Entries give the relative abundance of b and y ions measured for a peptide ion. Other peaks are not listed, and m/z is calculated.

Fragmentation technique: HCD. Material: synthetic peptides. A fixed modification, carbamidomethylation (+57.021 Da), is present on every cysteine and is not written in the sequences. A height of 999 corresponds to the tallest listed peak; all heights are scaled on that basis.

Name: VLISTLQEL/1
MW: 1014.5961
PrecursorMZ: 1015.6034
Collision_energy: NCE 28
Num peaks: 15
132.102 117 y1
213.160 583 b2
261.145 59 y2
326.244 682 b3
389.203 497 y3
413.276 198 b4
502.287 232 y4
514.324 999 b5
603.335 180 y5
627.408 560 b6
690.367 212 y6
755.466 423 b7
803.451 153 y7
884.509 521 b8
916.535 17 y8

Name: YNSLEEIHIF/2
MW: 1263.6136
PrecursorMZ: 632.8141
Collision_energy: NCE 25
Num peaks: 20
166.086 58 y1
278.114 715 b2
279.170 63 y2
365.146 241 b3
416.229 268 y3
478.230 29 b4
493.733 65 b8²⁺
529.313 140 y4
550.275 52 b9²⁺
551.282 37 y9²⁺
607.272 22 b5
658.356 247 y5
736.315 16 b6
787.398 650 y6
849.399 18 b7
900.483 299 y7
986.458 75 b8
987.515 999 y8
1099.542 22 b9
1101.557 212 y9

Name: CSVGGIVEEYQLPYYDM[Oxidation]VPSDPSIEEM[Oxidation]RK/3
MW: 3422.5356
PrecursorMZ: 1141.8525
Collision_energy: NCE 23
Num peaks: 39
248.070 282 b2
347.138 259 b3
404.160 133 b4
461.181 63 b5
503.255 623 y8²⁺
574.265 198 b6
579.292 39 y4
604.285 38 y10²⁺
652.811 825 y11²⁺
673.334 150 b7
702.345 40 y12²⁺
708.334 112 y5
775.863 33 y13²⁺
802.376 57 b8
821.419 52 y6
833.377 73 y14²⁺
914.908 61 y15²⁺
931.419 86 b9
996.440 28 y16²⁺
1005.503 999 y8
1044.966 773 y17²⁺
1094.482 60 b10
1101.508 182 y18²⁺
1120.530 107 y9
1165.538 132 y19²⁺
1207.562 64 y10
1222.541 97 b11
1247.069 200 y20²⁺
1304.615 597 y11
1311.591 233 y21²⁺
1335.625 177 b12
1376.112 443 y22²⁺
1425.646 659 y23²⁺
1482.188 86 y24²⁺
1510.699 138 y25²⁺
1539.210 442 y26²⁺
1550.719 69 y13
1588.744 72 y27²⁺
1665.746 29 y14

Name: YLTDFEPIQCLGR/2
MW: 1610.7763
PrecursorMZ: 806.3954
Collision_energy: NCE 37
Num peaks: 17
175.119 73 y1
232.140 66 y2
277.155 200 b2
345.224 48 y3
378.202 28 b3
422.229 49 y7²⁺
505.255 105 y4
633.314 119 y5
640.298 5 b5
746.398 52 y6
769.340 3 b6
843.451 999 y7
972.493 183 y8
1119.562 204 y9
1234.589 107 y10
1335.636 173 y11
1448.720 10 y12